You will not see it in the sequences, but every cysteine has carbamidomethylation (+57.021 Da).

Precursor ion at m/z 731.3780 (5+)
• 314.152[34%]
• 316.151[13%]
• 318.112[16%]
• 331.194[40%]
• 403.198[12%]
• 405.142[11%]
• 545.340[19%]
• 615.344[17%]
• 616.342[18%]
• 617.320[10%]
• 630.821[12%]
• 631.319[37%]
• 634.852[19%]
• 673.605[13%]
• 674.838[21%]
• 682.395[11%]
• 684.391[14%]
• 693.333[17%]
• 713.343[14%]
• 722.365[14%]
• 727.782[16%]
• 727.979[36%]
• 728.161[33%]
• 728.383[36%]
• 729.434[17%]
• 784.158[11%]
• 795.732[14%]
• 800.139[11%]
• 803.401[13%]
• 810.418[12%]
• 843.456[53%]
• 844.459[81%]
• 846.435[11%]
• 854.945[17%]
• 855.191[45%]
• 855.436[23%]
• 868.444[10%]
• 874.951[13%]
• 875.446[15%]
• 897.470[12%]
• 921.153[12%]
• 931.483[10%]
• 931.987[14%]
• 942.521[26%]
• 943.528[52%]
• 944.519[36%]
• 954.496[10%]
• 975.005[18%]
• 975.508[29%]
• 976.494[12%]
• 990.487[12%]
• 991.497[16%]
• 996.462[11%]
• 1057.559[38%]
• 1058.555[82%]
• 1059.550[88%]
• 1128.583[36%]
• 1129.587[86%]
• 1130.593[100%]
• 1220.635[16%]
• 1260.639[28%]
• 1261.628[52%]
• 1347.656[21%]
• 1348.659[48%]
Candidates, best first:
* HVGDLGNVTAGKDGVANVSIEDHVISLSGEHSIIGR | 90%
PTMs: none
Formula: C155H254N48O54
Monoisotopic mass: 3651.8605 Da
Error: -1.9 ppm
Share of listed intensity explained: 17%
Bonds covered: 11 of 35
Source protein: Superoxide dismutase [Cu-Zn] (Sod1, A0A8C2MAH9)
Position in protein: 81-116
Taxon: Cricetulus griseus
Measured neutral mass: 3651.854 Da
Residues whose order the peaks leave open: H1-N7, T9-N17, D22-H23, I25-E30, S32-R36
Peaks accounted for:
m/z 545.34: y_5
m/z 634.85: y_12++
m/z 682.40: y_6
m/z 684.39: y_13++
m/z 693.33: b_7
m/z 727.78: p-H2O^5
m/z 727.98: p-NH3^5
m/z 795.73: b_24+++
m/z 803.40: b_17++
m/z 810.42: y_15++
m/z 874.95: y_16++
m/z 875.45: b_9-H2O
m/z 931.48: y_17++
m/z 931.99: y_17++ iso1
m/z 954.50: y_28+++
m/z 975.01: y_18++
m/z 975.51: y_18++ iso1
Probably co-isolated: ISMADVDLNVASPK (2+, m/z 730.37): y_3 331.19, b_4 403.20, y_6 615.34, y_8 843.46, y_9 942.52, y_10 1057.56, y_11 1128.58

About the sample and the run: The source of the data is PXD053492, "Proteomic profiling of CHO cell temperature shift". Sample origin: Cricetulus griseus. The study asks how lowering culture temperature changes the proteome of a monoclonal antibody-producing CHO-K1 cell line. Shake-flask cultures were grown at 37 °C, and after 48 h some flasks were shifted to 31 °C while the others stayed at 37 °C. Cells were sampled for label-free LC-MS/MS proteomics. Sample details: strain: CHO-K1 (monoclonal antibody producing); material: cells; medium: SFM-II; treatment: 37 °C (no shift). Protease: trypsin. MS/MS on Orbitrap Eclipse, fragmentation by HCD.